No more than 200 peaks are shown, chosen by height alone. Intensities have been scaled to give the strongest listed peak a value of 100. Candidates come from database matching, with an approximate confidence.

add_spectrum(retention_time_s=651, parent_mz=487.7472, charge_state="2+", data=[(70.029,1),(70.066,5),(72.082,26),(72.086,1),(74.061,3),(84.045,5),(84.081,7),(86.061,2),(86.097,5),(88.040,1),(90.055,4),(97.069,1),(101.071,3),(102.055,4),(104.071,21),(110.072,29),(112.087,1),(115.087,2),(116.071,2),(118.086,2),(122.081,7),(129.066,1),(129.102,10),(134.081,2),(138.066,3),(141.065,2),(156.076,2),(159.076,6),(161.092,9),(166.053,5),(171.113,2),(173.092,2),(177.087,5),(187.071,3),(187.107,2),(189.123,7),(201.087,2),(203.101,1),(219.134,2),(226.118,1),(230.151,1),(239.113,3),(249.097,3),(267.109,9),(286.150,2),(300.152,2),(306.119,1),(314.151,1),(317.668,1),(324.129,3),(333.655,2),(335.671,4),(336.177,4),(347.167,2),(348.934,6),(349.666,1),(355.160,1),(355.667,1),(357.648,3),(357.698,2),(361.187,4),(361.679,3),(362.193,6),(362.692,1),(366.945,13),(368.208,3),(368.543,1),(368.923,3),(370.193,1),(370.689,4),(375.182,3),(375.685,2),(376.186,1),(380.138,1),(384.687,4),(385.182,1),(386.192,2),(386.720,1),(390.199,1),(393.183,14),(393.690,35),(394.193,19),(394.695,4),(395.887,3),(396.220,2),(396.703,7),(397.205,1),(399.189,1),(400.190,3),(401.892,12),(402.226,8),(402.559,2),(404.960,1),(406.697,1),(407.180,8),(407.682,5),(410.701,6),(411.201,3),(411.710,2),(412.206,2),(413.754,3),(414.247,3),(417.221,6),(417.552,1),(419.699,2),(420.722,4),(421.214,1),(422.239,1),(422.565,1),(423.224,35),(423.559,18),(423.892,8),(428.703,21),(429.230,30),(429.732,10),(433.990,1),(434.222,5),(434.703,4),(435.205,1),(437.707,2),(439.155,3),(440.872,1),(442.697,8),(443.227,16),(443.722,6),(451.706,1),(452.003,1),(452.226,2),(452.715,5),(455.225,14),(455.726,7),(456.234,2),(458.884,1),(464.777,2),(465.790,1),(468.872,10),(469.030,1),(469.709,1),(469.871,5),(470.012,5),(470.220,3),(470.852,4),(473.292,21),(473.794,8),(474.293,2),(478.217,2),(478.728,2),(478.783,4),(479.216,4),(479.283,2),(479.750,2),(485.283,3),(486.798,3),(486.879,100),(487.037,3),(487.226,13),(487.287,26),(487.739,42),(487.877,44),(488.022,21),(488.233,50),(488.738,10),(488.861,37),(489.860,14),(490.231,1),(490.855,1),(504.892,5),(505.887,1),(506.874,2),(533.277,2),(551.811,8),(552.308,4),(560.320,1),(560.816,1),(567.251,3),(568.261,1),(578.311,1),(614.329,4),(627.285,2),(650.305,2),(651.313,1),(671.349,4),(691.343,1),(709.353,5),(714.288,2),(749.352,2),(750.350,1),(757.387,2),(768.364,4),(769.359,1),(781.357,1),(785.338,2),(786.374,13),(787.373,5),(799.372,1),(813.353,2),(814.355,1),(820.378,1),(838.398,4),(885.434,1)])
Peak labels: 90.055 -> y1 +A, 189.123 -> y2 +V, 286.150 -> b2 +RE, 414.247 -> b3 +K, 485.283 -> b4 +A, 614.329 -> b5 +E, 671.349 -> b6 +G, 336.177 -> b6^2+, 786.374 -> b7 +D, 393.690 -> b7^2+, 885.434 -> b8 +V, 443.227 -> b8^2+, 171.113 -> y2-H2O, 768.364 -> b7-H2O, 384.687 -> b7-H2O^2+, 385.182 -> b7-NH3^2+, 434.222 -> b8-H2O^2+, 72.082 -> Imm-V, 84.045 -> Imm-E-H2O, 84.081 -> Imm-K-NH3, 88.040 -> Imm-D, 102.055 -> Imm-E, 112.087 -> Imm-R-NH3, 394.193 -> b7^2+ isotope, 394.695 -> b7^2+ 2nd isotope, 787.373 -> b7 isotope
Leading candidate: REKAEGDVA
How sure: secure, 99%
Next best: none
Modified residues: none; Explained intensity: 15%; Bond coverage: 7 of 8; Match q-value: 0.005; Protein match: Tropomyosin alpha-4 chain (TPM4, P67936); Neutral mass: 973.480 Da; Residues the ladder does not order: R1-E2
Probable co-eluting peptide: HEMTKTASA (2+), giving 177.087 -> y2, 267.109 -> b2, 578.311 -> y6, 709.353 -> y7, 799.372 -> b7, 838.398 -> y8

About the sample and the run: The biological material was derived from Homo sapiens. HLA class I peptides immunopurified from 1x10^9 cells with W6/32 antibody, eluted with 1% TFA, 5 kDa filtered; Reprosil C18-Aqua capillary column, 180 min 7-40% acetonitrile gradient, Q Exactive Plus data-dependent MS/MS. Digestion enzyme: none used. For these spectra the fragmentation method was HCD.